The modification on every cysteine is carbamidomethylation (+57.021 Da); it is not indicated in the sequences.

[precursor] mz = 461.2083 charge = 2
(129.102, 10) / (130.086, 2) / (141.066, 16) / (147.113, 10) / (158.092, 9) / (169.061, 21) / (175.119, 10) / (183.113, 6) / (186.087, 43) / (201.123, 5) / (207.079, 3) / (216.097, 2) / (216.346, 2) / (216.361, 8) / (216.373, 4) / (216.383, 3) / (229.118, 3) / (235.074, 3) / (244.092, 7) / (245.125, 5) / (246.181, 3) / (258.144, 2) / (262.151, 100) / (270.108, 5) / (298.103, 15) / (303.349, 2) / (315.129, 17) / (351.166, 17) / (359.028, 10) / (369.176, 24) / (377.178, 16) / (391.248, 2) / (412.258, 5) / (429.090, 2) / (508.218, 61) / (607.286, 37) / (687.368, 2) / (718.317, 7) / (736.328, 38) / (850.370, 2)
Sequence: ANEVMDSR
Certainty: 99%
Runners-up: none in contention
Elemental formula: C35H60N12O15S
Precursor mass error: -0.1 ppm
Residues whose order the peaks leave open: none
Peak identities: 262.151 y2+, 508.218 y4+, 186.087 b2+, 736.328 y6+, 607.286 y5+, 169.061 b2-NH3+, 315.129 b3+, 377.178 y3+, 298.103 b3-NH3+, 175.119 y1+, 158.092 a2+, 244.092 int(NE), 718.317 y6-H2O+, 201.123 int(EV-CO), 245.125 y2-NH3+, 229.118 int(EV), 216.097 int(NE-CO), 850.370 y7+

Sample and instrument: Digestion protease: trypsin.